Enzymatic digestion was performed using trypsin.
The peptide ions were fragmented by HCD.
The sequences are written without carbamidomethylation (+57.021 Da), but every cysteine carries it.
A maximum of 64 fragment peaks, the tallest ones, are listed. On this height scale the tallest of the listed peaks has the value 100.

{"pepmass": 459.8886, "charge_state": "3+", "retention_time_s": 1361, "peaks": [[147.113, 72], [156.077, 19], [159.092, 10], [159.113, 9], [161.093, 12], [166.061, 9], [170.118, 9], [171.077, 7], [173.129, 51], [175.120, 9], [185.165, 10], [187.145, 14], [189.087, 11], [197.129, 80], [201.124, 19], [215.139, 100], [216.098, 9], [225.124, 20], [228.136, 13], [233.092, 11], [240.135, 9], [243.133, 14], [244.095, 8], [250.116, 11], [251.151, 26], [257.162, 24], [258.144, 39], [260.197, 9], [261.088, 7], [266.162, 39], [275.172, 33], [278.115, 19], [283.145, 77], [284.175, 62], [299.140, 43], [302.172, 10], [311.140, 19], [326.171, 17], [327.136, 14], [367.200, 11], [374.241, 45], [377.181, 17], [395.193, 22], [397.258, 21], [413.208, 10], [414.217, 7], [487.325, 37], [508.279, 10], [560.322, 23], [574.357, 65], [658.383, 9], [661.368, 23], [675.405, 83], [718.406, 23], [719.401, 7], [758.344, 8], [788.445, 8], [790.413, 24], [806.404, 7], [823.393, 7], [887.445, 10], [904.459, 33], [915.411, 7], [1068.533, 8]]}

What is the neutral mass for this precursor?
Multiplying (m/z − 1.00728) by 3 gives a neutral mass of 1376.644 Da.

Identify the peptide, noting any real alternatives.
FYYNETYIHK
Estimated confidence: near certain

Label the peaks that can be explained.
147.113 (y1) | 266.162 (y2-H2O) | 283.145 (a2) | 284.175 (y2) | 311.140 (b2) | 397.258 (y3) | 414.217 (int(YIH)) | 560.322 (y4) | 661.368 (y5) | 790.413 (y6) | 904.459 (y7)